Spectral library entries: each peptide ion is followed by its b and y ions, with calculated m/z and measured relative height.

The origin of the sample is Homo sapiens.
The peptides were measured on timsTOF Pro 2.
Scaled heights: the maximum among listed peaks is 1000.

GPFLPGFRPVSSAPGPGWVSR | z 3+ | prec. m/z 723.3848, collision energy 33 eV
```
274.153|67 "y4++"
302.150|121 "b3"
351.190|75 "y6++"
415.234|82 "b4"
428.227|224 "y8++"
512.287|77 "b5"
604.320|61 "y5"
648.838|77 "y13++"
657.354|158 "b13++"
701.373|139 "y6"
705.880|78 "b14++"
716.377|67 "b7"
726.889|104 "y14++"
758.394|84 "y7"
800.423|72 "y15++"
811.428|70 "b17++"
828.934|88 "y16++"
855.447|120 "y8"
872.478|53 "b8"
877.460|1000 "y17++"
926.484|9 "y9"
934.002|228 "y18++"
1007.536|73 "y19++"
1013.516|47 "y10"
1100.548|111 "y11"
1242.663|30 "b12"
1296.670|64 "y13"
1313.700|44 "b13"
```

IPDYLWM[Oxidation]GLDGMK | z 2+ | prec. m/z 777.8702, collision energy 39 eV
```
326.171|1000 "b3"
335.175|630 "y3"
450.202|123 "y4"
489.234|344 "b4"
563.286|455 "y5"
602.318|461 "b5"
620.307|260 "y6"
767.343|591 "y7"
788.398|266 "b6"
935.433|403 "b7"
953.422|649 "y8"
992.455|461 "b8"
1066.506|266 "y9"
1220.566|130 "b10"
1229.569|188 "y10"
1344.596|279 "y11"
1441.649|520 "y12"
```

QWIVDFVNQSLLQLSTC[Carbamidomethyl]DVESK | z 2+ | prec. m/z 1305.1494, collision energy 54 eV
```
363.187|772 "y3"
577.283|664 "y5"
642.325|564 "b5"
888.461|970 "b7"
1038.477|653 "y9"
1279.620|1000 "y11"
```

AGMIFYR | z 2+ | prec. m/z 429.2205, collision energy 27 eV
```
260.106|151 "b3"
338.182|50 "y2"
373.190|146 "b4"
485.251|1000 "y3"
598.335|839 "y4"
729.375|696 "y5"
786.397|311 "y6"
```

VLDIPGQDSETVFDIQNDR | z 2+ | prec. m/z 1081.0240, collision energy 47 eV
```
328.187|935 "b3"
441.271|577 "b4"
532.247|569 "y4"
538.324|431 "b5"
645.331|789 "y5"
723.404|325 "b7"
760.358|1000 "y6"
838.430|659 "b8"
907.427|918 "y7"
1006.495|471 "y8"
1054.505|203 "b10"
1107.543|626 "y9"
1254.621|642 "b12"
1323.618|423 "y11"
1438.645|528 "y12"
1623.724|382 "y14"
```

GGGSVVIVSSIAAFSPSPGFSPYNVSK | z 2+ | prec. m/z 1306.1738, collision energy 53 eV
```
333.213|857 "y3"
669.393|552 "b8"
707.372|657 "y6"
756.425|190 "b9"
1027.578|105 "b12"
1098.615|1000 "b13"
1245.684|486 "b14"
1279.632|771 "y12"
1332.716|752 "b15"
1366.664|476 "y13"
```

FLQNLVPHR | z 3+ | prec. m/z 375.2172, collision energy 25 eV
```
261.160|331 "b2"
312.178|1000 "y2"
389.218|363 "b3"
409.231|532 "y3"
432.246|313 "y7++"
475.266|257 "b8++"
503.261|289 "b4"
508.299|659 "y4"
616.345|834 "b5"
621.383|282 "y5"
735.426|306 "y6"
```

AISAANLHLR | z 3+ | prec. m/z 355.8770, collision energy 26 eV
```
362.217|1000 "y6++"
425.262|621 "y3"
538.346|455 "y4"
652.389|803 "y5"
723.426|765 "y6"
881.495|227 "y8"
```

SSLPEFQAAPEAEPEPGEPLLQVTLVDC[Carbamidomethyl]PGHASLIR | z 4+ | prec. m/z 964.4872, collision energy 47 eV
```
505.764|929 "y9++"
514.251|651 "b5"
559.356|698 "y5"
612.811|683 "y11++"
669.353|802 "y12++"
833.441|1000 "y15++"
850.489|563 "y8"
889.983|635 "y16++"
931.452|707 "b9"
995.051|690 "y18++"
1010.520|595 "y9"
1125.547|468 "y10"
1136.609|913 "y21++"
1157.547|659 "b11"
1201.131|540 "y22++"
1249.657|746 "y23++"
1357.627|182 "b13"
1438.747|270 "y13"
1537.816|341 "y14"
1680.775|71 "b16"
```